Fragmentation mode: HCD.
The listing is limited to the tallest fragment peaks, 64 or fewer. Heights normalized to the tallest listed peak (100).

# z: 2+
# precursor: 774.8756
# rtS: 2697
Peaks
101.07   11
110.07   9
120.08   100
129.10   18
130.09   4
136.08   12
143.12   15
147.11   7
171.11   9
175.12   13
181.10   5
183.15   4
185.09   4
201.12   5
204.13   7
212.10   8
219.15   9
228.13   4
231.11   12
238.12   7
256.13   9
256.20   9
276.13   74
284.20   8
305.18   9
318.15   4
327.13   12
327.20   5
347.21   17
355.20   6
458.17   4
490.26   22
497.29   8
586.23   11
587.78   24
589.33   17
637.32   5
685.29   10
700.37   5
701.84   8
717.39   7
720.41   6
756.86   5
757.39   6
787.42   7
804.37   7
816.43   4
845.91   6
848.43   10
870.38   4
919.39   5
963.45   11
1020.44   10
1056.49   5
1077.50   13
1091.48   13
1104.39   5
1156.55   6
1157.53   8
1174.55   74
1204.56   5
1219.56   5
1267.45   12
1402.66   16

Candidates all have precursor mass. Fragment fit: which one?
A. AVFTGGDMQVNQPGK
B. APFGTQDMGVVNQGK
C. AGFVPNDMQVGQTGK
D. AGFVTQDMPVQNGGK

Choose C, AGFVPNDMQVGQTGK.

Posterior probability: 99%
Identified fragments:
| m/z | ion |
|---|---|
| 147.11 | y1 |
| 204.13 | y2 |
| 305.18 | y3 |
| 490.26 | y5 |
| 589.33 | y6 |
| 717.39 | y7 |
| 848.43 | y8 |
| 963.45 | y9 |
| 1077.50 | y10 |
| 1174.55 | y11 |
| 587.78 | y11++ |
| 637.32 | y12++ |
| 276.13 | b3 |
| 129.10 | y1-H2O |
| 130.09 | y1-NH3 |
| 700.37 | y7-NH3 |
| 1156.55 | y11-H2O |
| 1157.53 | y11-NH3 |
| 101.07 | a2 |
| 212.10 | internal-PN |
| 228.13 | internal-QV |
| 327.13 | internal-PND |
| 458.17 | internal-PNDM |
| 586.23 | internal-PNDMQ |
| 685.29 | internal-PNDMQV |
| 120.08 | immonium F |